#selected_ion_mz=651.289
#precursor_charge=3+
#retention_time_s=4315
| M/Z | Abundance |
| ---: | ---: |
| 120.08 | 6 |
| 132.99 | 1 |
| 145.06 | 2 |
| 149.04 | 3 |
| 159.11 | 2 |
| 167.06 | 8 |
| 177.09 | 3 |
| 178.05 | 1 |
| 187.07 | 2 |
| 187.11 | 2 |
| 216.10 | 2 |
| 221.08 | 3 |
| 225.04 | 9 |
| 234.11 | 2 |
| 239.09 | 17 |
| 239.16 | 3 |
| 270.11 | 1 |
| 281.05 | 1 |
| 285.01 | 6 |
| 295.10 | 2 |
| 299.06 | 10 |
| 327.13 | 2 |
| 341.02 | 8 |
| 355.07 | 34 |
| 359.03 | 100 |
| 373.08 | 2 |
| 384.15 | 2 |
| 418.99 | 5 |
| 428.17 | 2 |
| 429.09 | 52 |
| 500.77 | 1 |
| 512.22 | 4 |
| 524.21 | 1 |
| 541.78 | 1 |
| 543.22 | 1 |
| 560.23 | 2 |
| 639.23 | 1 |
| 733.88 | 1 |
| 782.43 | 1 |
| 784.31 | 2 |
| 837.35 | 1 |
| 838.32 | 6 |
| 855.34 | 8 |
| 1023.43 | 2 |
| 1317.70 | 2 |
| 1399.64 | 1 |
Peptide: QPGEEDQAVSVSFGGTEGSA
Match confidence: 0.60
Other contenders: something unlisted [0.40]
Neutral mass: 1950.845 Da
Assigned peaks:
- immonium F, 120.08
- y(2), 177.09
- y(3)-H2O, 216.10
- y(3), 234.11
- b(5)-NH3, 524.21
- y(7)-H2O, 560.23
- b(6)-NH3, 639.23
- b(7), 784.31
- b(8)-H2O, 837.35
- b(8)-NH3, 838.32
- b(8), 855.34
- b(10)-H2O, 1023.43

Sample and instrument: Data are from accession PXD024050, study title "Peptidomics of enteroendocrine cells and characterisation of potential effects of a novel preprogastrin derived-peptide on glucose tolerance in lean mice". Taxonomy: Mus musculus. Which protease was used? None; the peptides were measured undigested. The measurements were made on Q Exactive.